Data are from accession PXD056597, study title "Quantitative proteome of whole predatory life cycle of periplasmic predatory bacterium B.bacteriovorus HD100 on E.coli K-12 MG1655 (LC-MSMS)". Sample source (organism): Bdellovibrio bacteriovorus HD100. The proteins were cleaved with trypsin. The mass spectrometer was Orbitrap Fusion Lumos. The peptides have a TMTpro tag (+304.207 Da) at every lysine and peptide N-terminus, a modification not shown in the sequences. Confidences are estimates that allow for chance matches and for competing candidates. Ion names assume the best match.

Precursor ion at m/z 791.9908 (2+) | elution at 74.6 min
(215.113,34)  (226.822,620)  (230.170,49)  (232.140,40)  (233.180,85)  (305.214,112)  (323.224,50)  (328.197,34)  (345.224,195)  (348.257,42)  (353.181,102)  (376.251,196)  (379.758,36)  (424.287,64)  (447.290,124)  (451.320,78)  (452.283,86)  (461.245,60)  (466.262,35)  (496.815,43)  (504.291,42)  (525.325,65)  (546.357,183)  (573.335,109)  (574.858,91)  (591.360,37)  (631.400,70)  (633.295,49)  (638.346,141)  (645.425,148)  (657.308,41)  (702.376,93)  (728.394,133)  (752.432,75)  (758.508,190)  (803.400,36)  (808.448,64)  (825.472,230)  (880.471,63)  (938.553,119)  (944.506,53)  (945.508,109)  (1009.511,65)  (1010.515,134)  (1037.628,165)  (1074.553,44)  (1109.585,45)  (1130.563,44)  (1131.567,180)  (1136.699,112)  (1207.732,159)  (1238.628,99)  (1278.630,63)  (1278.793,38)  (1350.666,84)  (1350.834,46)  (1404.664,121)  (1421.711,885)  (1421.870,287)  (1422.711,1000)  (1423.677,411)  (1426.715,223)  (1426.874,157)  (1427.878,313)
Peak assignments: {"y5": 591.360, "y7 +PH": 825.472, "y8 +L": 938.553, "y9 +V": 1037.628, "y10 +V": 1136.699, "y11 +A": 1207.732, "b1 +A": 376.251, "b2 +A": 447.290, "b3 +V": 546.357, "b4 +V": 645.425, "b5 +L": 758.508, "b7(2+) +PH": 496.815, "b8(2+) +G": 525.325, "b9(2+) +V": 574.858, "b10(2+) +L": 631.400, "y7-NH3": 808.448, "a1": 348.257, "internal PHGVL": 504.291, "tag ion": 305.214}
Ranked matches: {"AAVVLPHGVLFR": "99%"}
Mods: only the fixed ones
Elemental formula: C69[13C]7H124N18[15N]2O16
Precursor mass error: -0.6 ppm
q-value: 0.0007
Species: Bdellovibrio bacteriovorus
Precursor neutral mass: 1581.967 Da
Order taken from the database: P6-H7, F11-R12
Probable second peptide in the scan: FGEIEEVELGR (2+, m/z 791.43): y2 232.140, y3 345.224, y5 573.335, b3 638.346, y6 702.376, b5 880.471, y8 944.506, b6 1009.511, y10 1130.563